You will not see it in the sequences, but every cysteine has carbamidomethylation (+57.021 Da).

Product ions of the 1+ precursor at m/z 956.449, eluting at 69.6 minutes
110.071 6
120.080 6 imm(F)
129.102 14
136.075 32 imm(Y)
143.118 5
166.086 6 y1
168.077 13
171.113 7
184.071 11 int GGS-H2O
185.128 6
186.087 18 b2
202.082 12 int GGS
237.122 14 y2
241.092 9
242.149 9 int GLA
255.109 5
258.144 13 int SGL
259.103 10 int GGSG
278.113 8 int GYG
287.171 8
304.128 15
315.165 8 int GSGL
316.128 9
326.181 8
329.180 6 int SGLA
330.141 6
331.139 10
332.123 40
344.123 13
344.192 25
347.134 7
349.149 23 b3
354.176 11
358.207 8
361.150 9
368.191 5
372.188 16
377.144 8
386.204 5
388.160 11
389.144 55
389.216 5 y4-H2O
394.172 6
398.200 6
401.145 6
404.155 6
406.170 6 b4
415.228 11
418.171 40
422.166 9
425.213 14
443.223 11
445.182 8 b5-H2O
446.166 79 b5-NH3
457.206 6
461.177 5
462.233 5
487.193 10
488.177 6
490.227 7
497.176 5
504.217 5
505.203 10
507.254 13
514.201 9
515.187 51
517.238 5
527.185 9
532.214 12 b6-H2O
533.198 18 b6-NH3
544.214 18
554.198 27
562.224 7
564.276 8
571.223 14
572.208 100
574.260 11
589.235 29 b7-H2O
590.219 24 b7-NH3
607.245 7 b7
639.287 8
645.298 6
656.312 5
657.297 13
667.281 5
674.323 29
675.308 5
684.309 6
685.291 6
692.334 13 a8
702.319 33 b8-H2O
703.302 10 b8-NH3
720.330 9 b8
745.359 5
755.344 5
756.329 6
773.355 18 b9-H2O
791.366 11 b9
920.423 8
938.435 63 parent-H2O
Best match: QGYGGSGLAF [99%]
Protein match: Homeobox protein OTX1 (OTX1, P32242)
Position in protein: 302-311
Measured neutral mass: 955.442 Da

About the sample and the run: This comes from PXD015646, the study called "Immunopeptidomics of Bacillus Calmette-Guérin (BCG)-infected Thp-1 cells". Digestion enzyme: none used. The experiment used Orbitrap Fusion Lumos as its mass spectrometer.